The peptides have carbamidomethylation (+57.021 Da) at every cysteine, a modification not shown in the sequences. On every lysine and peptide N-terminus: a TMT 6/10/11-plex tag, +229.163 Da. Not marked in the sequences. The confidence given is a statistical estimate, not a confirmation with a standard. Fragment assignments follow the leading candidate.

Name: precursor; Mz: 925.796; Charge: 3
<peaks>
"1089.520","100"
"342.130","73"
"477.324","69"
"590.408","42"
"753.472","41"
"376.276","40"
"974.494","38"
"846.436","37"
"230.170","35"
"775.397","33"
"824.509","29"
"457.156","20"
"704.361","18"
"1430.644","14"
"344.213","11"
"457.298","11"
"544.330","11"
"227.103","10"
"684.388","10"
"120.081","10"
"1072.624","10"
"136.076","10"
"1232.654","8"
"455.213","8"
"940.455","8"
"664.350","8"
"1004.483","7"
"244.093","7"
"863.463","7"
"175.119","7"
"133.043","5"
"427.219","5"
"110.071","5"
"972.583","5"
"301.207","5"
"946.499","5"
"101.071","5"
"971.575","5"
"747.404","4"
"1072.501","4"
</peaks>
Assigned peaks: y1 +K at 376.276, y2 +T at 477.324, y3 +I at 590.408, y4 +Y at 753.472, y5 +A at 824.509, y6 +F at 971.575, y7 +T at 1072.624, y8 +C at 1232.654, b1 +N at 344.213, b2 +I at 457.298, b3 +S at 544.330, b4 +C at 704.361, b5 +A at 775.397, b6 +A at 846.436, b7 +Q at 974.494, b8 +D at 1089.520, b11 +PED at 1430.644, b8-17 at 1072.501, a5 at 747.404, a7 at 946.499, internal PE at 227.103, internal QD at 244.093, internal DPE at 342.130, internal PEDL at 455.213, internal DPED at 457.156, immonium Q at 101.071, immonium F at 120.081, immonium C(cam) at 133.043, immonium Y at 136.076, intact tag at 230.170, y6 M+1 at 972.583
Candidate peptides:
- NISCAAQDPEDLCTFAYITK, near certain
Chemical formula: C115[13C]8H193N27[15N]2O39S2
Cleavages seen: 17 of 19
Taxon: Homo sapiens
Precursor neutral mass: 2774.366 Da
Order not fixed by the main ion series: P9-D11

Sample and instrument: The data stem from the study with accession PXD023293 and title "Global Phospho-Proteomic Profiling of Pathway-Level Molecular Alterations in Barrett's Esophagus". The analysed material came from Homo sapiens. The protease here was trypsin. Instrument for these spectra: Q Exactive HF-X. Processing: isotope clusters collapsed and converted to charge 1; other peaks left as measured.